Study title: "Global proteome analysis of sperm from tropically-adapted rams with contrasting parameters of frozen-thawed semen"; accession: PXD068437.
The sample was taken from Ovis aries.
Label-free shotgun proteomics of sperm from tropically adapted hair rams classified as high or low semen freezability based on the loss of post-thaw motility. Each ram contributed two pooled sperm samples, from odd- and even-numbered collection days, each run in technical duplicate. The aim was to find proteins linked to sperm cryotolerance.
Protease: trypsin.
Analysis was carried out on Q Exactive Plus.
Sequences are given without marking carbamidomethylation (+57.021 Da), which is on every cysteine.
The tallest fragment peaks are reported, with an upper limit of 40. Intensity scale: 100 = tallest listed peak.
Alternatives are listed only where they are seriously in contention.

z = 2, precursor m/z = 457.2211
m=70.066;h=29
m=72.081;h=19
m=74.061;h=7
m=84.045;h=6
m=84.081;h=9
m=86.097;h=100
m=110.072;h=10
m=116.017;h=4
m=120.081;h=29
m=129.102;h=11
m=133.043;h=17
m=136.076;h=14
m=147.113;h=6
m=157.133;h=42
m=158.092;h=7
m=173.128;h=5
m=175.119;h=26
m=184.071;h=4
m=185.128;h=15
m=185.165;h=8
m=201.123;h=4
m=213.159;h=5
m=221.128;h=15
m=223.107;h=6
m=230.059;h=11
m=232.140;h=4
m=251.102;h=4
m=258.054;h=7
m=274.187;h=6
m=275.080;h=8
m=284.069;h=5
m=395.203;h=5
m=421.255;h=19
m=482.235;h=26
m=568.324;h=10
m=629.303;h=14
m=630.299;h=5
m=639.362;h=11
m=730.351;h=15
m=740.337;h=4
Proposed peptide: CNAFFVR [very strong, 99%]
Mods: only the fixed ones; Molecular formula: C41H60N12O10S; Precursor error: +0.0 ppm; Bond coverage: 5 of 6; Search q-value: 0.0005; Precursor neutral mass: 912.428 Da; Peptide ends: one end was not made by the enzyme; Residues whose order the peaks leave open: C1-N2
Assignments:
  72.08 imm V
  120.08 imm F
  133.04 a1
  158.09 y1-NH3
  175.12 y1
  258.05 b2-NH3
  274.19 y2
  275.08 b2
  421.26 y3
  568.32 y4
  639.36 y5